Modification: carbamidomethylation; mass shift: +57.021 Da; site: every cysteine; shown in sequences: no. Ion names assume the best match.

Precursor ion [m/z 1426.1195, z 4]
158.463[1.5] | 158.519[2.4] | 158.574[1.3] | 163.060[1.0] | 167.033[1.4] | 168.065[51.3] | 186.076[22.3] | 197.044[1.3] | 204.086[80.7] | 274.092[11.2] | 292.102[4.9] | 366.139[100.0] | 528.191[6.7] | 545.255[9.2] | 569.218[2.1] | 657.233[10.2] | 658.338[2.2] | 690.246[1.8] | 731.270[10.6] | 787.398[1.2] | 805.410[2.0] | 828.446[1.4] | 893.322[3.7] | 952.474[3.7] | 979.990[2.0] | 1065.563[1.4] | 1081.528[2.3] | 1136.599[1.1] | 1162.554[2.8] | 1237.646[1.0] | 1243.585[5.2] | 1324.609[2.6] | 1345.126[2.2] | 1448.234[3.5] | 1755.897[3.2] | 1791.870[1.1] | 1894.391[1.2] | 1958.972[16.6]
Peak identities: none made
Interpretation: not identified

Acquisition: The digest was prepared with trypsin. The spectra were recorded with HCD fragmentation.